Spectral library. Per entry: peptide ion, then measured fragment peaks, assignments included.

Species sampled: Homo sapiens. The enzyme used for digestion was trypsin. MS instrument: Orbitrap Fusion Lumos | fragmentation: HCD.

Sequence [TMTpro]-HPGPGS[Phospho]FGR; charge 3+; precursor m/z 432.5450
110.0714|0.29 <immonium H>
120.0809|0.03 <immonium F>
151.0971|0.04
155.0816|0.26 <PG internal>
158.0925|0.10 <y1-NH3>
167.0920|0.04
175.1190|0.22 <y1>
188.0707|0.04
189.1022|0.03
195.0869|0.03
207.6429|0.44
208.6163|0.05
215.1140|0.05 <y2-NH3>
221.6404|0.14 <b1^2+>
224.1030|0.06
230.1703|0.08
232.1405|0.08 <y2>
246.1238|0.05
248.1939|0.12
255.1559|0.03
260.1600|0.03
274.1188|0.05
281.1246|0.04
288.2032|0.07
298.6776|0.05 <b3^2+>
301.6561|0.29 <y6-H3PO4^2+>
304.2307|0.05
305.2146|0.52 <whole tag>
310.6613|0.07
319.1727|0.06
321.1615|0.05
322.2413|0.04
343.1766|0.08
350.6444|0.04 <y6^2+>
374.2360|0.04
379.2090|0.13 <y3>
400.1981|0.04
414.2786|0.86 <a1>
416.2253|0.07
428.1931|0.05
441.2705|0.04
442.2735|1.00 <b1>
448.2304|0.13 <y4-H3PO4>
451.3206|0.04
458.2148|0.08
473.2468|0.06
488.2253|0.08
505.2520|0.61 <y5-H3PO4>
509.3046|0.05
523.2625|0.07
537.2994|0.04
542.2712|0.05
560.2791|0.06
572.2938|0.06
585.2781|0.08
599.2939|0.03
602.3047|0.61 <y6-H3PO4>
620.3151|0.09
641.3154|0.09
642.2994|0.09
659.3261|0.86 <y7-H3PO4>
677.3365|0.15
756.3785|0.28 <y8-H3PO4>
774.3892|0.07
Probability correct: 99%

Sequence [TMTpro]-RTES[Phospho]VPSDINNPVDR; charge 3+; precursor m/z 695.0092
175.1190|0.41 <y1>
199.1806|0.03
231.1617|0.04 <b1^2+>
267.6880|0.03
273.1197|0.03 <y2-NH3>
290.1462|0.04 <y2>
300.1192|0.08 <PSD internal>
305.2147|0.04 <whole tag>
312.1557|0.04 <PVD internal>
332.2094|0.14
346.2068|0.22 <b3^2+>
380.7176|1.00 <b4-H3PO4^2+>
388.2883|0.04
389.7228|0.04
407.7412|0.04
416.2544|0.37
430.2517|0.25 <b5-H3PO4^2+>
451.3204|0.03
469.2409|0.08 <y4-NH3>
486.2674|0.18 <y4>
490.2949|0.04
579.8076|0.31 <b8-H3PO4^2+>
583.2839|0.06 <y5-NH3>
588.8129|0.07
600.3106|0.07 <y5>
628.7963|0.05 <b8^2+>
636.3495|0.04 <b9-H3PO4^2+>
641.2891|0.04 <PSDINN internal>
656.3477|0.06
662.3508|0.48 <p-H3PO4^3+>
668.3543|0.19
674.3785|0.04 <b3-NH3>
691.4061|0.03 <b3>
693.3710|0.11 <b10-H3PO4^2+>
697.3266|0.04 <y6-NH3>
714.3532|0.13 <y6>
743.4010|0.07
750.3922|0.09 <b11-H3PO4^2+>
760.4272|0.07 <b4-H3PO4>
814.4742|0.04
827.4370|0.36 <y7>
831.5009|0.06
842.4688|0.06
859.4954|0.06 <b5-H3PO4>
903.9429|0.05
906.4536|0.05
912.4543|0.13
912.9533|0.19
914.4593|0.13
915.4623|0.16
921.9583|0.05
924.4663|0.04
926.9504|0.03
942.4635|0.08 <y8>
952.4370|0.04
998.4703|0.03
1029.4952|0.14 <y9>
1108.5372|0.05 <y10-H2O>
1109.5221|0.04 <y10-NH3>
1126.5485|0.63 <y10>
1158.6066|0.05 <b8-H3PO4>
1225.6155|0.10 <y11>
1294.6368|0.09 <y12-H3PO4>
1524.7273|0.03 <y14-H3PO4>
Probability correct: 99%

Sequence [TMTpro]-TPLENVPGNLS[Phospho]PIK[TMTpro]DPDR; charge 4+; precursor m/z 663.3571
120.0807|0.06
136.0756|0.06
155.0815|0.07 <PG internal>
169.0972|0.05
175.1189|0.29 <y1>
181.5808|0.06
183.1492|0.06 <PL-CO internal>
211.1441|0.06 <PL internal>
226.0821|0.15 <EN-H2O internal>
230.1702|0.08
233.1803|0.09
238.1636|0.11
243.1558|0.10
244.0928|0.09 <EN internal>
252.1611|0.08
269.1245|0.15 <PGN internal>
305.2145|0.15 <whole tag>
308.7032|0.05
321.1197|0.05
340.1866|0.06 <PLE internal>
362.2360|0.09
369.1881|0.06 <y3-H2O>
370.1719|0.05 <y3-NH3>
373.2243|0.06
378.2675|0.06 <a1>
387.1988|1.00 <y3>
388.2518|0.15
388.2879|0.08
406.2622|0.96 <b1>
434.2036|0.05
451.3202|0.20
454.2298|0.07 <PLEN internal>
479.7799|0.06
502.2265|0.06 <y4>
532.6351|0.07
538.3524|0.05
548.3732|0.06
562.3521|0.06
572.8359|0.23 <y7^2+>
588.4041|0.11 <a3>
604.8513|0.06
607.3462|0.05 <y8-H3PO4^2+>
616.3989|0.66 <b3>
648.3636|0.06
717.4466|0.06 <a4>
745.4417|0.59 <b4>
749.4211|0.09 <y11-H3PO4^2+>
749.9220|0.13 <y11-H3PO4^2+ isotope>
758.4725|0.11 <PIK[TMTpro]D internal>
789.9350|0.06
797.9472|0.43 <y12-H3PO4^2+>
798.4487|0.69 <y12-H3PO4^2+ isotope>
806.9520|0.10
831.4892|0.08 <a5>
847.4375|0.06
859.4841|0.63 <b5>
958.5519|0.05 <b6>
1144.6642|0.08 <y7>
1208.6958|0.15
1433.7498|0.05
1434.7494|0.14
1435.7510|0.14
1438.7665|0.05
1439.7698|0.10
Probability correct: 99%

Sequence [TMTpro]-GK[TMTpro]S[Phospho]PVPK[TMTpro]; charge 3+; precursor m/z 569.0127
136.0618|0.10
230.1703|0.11
233.1804|0.09
305.2146|0.15 <whole tag>
362.2362|0.05 <b1>
383.7756|0.06
387.2371|0.05
388.2346|0.06
388.2882|0.13
394.2544|0.04
397.7729|0.05 <b2^2+>
432.2837|0.36 <b3-H3PO4^2+>
441.2889|0.18
451.3203|0.11 <y1>
516.3468|0.13
525.3524|0.09
530.3447|0.10 <b5-H3PO4^2+>
536.3540|0.19 <p-H3PO4^3+>
539.3497|0.13
542.3577|0.25
548.3732|1.00 <y2>
565.3352|0.05
579.3329|0.03 <b5^2+>
634.3990|0.03
647.4418|0.03 <y3>
687.9402|0.03
689.4453|0.03
698.4514|0.03
702.4240|0.05
703.4219|0.08
707.4374|0.03
708.4428|0.04
709.4415|0.04
723.4591|0.14
723.9581|0.21
725.4643|0.05
725.9655|0.09
726.9677|0.10
732.4643|0.11
732.9636|0.16
734.4700|0.04
734.9713|0.05
735.4736|0.06
735.9730|0.07
744.4945|0.15 <y4>
863.5596|0.05 <b3-H3PO4>
871.5481|0.04
898.5451|0.05
899.5429|0.07
903.5577|0.03
905.5620|0.03
917.5532|0.03
1031.6859|0.05
1059.6808|0.06 <b5-H3PO4>
1077.6917|0.04
1284.7744|0.12
1286.7698|0.17
1292.7941|0.04
1294.7990|0.06
1296.8108|0.07
1298.8080|0.08
1302.7843|0.04
1304.7802|0.07
1316.8185|0.03
Probability correct: 99%

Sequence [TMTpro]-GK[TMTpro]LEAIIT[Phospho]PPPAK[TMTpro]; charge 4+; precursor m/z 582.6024
136.0757|0.27
141.1022|0.05 <PA-CO internal>
152.1069|0.05
153.1022|0.11
169.0971|0.05 <PA internal>
169.1335|0.09
181.0971|0.20
181.5801|0.07
197.1284|0.07
230.1702|0.11
233.1803|0.06
252.1343|0.10
265.1184|0.05
266.1863|0.12
274.6901|0.23
278.1500|0.13
290.6744|0.05
293.1132|0.10
305.2145|0.17 <whole tag>
310.2087|0.17 <y3^2+>
316.2085|0.11
351.7271|0.07
358.7350|0.39 <y4^2+>
362.2360|0.13 <b1>
388.2880|0.13
397.7727|0.14 <b2^2+>
400.2534|0.07
407.2612|0.11 <y5^2+>
413.6898|0.08
448.2189|0.09
451.3200|0.57 <y1>
454.3148|0.14 <b3^2+>
495.9931|0.20
496.3276|0.35
509.2713|0.21
517.6371|0.05
518.3355|0.04
518.8361|0.47 <b4^2+>
522.3571|0.23 <y2>
524.7492|0.04
540.3572|0.13
548.3727|0.31
554.3545|1.00 <b5^2+>
596.8990|0.15
597.4008|0.15
610.8965|0.58 <b6^2+>
619.4097|0.71 <y3>
631.4097|0.11
667.4384|0.06 <b7^2+>
672.3347|0.05
702.4467|0.05
708.9572|0.18 <b8-H3PO4^2+>
709.4586|0.29 <b8-H3PO4^2+ isotope>
716.4623|0.43 <y4>
723.3635|0.06
780.3836|0.04
787.3611|0.09
799.4994|0.07
813.5153|0.05 <y5>
844.3823|0.17
952.5822|0.04
1040.5033|0.05
1064.6637|0.05
1261.7847|0.04
Probability correct: 99%